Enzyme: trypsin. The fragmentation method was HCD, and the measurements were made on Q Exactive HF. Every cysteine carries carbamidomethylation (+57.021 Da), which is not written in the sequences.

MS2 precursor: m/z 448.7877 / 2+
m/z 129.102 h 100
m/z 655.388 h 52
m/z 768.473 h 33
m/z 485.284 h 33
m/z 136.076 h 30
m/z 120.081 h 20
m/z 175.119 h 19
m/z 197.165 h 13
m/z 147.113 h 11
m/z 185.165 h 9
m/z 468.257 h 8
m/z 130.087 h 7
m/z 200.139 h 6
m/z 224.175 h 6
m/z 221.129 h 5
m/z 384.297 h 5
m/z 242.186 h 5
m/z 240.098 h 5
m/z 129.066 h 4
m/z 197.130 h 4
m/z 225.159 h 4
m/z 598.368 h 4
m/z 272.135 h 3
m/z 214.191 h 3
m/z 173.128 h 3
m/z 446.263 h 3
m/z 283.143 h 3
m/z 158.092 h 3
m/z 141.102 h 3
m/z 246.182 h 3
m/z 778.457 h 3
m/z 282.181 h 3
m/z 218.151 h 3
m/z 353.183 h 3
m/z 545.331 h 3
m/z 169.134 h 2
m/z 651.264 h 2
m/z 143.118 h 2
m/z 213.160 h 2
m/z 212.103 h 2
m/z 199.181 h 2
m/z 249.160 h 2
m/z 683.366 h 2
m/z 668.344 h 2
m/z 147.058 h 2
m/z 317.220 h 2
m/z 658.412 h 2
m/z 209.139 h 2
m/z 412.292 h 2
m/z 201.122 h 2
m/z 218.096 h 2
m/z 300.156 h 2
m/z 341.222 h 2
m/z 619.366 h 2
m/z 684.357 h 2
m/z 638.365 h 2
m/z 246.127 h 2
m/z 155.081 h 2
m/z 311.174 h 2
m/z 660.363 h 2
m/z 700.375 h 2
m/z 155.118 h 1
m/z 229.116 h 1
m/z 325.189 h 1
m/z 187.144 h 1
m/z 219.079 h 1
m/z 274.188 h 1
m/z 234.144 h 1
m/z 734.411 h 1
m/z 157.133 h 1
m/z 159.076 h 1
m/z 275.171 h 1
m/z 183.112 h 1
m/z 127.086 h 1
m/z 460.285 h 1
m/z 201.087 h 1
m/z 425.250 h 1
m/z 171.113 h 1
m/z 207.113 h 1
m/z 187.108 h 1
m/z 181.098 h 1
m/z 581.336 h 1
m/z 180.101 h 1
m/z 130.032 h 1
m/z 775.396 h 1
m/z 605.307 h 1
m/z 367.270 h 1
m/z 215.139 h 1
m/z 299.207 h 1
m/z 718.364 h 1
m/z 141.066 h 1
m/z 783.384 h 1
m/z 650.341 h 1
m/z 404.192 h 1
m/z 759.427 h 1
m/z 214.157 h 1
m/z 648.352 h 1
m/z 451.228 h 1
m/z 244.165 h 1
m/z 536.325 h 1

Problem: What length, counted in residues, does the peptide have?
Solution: A total of 8 residues.

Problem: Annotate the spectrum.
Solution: 158.092 is y1-NH3; 175.119 is y1; 214.191 is a2; 224.175 is b2-H2O; 225.159 is b2-NH3; 242.186 is b2; 272.135 is y2-NH3; 282.181 is b3-NH3; 299.207 is b3; 311.174 is int. PVN; 384.297 is a4; 412.292 is b4; 468.257 is y4-NH3; 485.284 is y4; 581.336 is y5-NH3; 598.368 is y5; 638.365 is y6-NH3; 655.388 is y6; 768.473 is y7

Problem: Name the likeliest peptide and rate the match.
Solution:
1. KLGLPVNR (firm)